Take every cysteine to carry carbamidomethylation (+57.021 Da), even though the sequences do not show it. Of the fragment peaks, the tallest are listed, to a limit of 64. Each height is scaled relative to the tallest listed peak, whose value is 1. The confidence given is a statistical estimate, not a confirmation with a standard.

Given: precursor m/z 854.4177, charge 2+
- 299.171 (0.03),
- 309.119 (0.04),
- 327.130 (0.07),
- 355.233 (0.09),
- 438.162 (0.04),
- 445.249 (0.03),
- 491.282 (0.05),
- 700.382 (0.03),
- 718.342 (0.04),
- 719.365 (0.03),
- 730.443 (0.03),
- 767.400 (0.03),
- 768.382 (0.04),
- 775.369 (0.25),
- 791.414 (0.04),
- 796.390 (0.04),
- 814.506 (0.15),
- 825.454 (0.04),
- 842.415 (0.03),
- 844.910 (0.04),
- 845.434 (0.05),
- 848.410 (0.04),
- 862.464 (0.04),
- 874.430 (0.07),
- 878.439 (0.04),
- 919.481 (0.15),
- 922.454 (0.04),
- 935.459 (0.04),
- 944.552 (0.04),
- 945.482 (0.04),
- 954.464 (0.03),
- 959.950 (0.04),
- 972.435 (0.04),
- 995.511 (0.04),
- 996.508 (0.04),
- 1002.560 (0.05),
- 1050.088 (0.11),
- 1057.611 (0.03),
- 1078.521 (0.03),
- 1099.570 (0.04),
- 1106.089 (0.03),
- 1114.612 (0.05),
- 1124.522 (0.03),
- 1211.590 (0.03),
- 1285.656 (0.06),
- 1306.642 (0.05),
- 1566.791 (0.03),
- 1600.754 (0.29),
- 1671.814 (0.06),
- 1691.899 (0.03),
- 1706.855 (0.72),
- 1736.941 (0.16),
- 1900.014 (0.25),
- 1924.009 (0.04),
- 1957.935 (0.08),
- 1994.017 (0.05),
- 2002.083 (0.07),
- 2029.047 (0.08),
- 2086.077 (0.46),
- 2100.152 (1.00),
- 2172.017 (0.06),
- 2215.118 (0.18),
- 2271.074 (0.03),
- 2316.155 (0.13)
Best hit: VHPGGDTVAVGGTDGNVR (possible)
Neutral mass: 1706.821 Da
Fragment assignments:
y4 445.249
y7 718.342
y8 775.369
y9 874.430
y10 945.482

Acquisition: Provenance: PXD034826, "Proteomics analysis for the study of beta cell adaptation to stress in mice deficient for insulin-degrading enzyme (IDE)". The sample derives from Mus musculus. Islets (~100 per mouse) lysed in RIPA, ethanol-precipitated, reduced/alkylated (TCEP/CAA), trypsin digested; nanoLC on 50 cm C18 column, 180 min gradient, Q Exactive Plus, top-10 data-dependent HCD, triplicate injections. Conditions of this sample: strain: NOD; material: pancreatic islets. Peptides were produced with trypsin as the protease. Note that fragments of known charge are reported as if singly charged.